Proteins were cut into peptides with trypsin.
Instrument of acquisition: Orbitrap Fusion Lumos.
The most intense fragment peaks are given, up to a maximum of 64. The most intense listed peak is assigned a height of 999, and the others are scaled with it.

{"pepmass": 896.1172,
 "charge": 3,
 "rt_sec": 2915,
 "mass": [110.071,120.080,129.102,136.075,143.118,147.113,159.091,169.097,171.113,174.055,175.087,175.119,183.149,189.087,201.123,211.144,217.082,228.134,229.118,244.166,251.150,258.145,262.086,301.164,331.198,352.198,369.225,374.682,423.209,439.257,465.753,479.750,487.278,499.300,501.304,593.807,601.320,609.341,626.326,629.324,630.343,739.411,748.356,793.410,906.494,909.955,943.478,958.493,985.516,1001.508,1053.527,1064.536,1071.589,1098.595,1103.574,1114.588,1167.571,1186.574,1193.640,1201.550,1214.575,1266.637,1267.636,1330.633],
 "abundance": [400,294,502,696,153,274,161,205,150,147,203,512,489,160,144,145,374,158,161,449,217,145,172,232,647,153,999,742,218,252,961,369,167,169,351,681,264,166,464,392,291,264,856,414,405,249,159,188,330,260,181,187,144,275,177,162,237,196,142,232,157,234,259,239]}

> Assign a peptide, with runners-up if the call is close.
HLHVNM[Oxidation]PILDAVYNM[Oxidation]LYEGISPK (0.99)

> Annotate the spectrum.
110.071	immonium H
129.102	y1-H2O
136.075	immonium Y
143.118	internal AV-CO
147.113	y1
171.113	internal AV
183.149	internal PI-CO
201.123	internal IS
211.144	internal PI
229.118	internal LD
244.166	y2
251.150	b2
258.145	internal GIS
262.086	internal NM[Oxidation]
301.164	b5++
331.198	y3
374.682	b6++
423.209	b7++
439.257	internal PILD
479.750	b8++
487.278	b4
501.304	y5
593.807	b10++
601.320	b5
629.324	b11++
630.343	y6
748.356	b6
793.410	y7
906.494	y8
958.493	b8
1053.527	y9
1103.574	y10-CH4SO
1167.571	y10
1193.640	b11-CH4SO
1266.637	y22-NH3++
1330.633	y11

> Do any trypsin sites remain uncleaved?
Zero.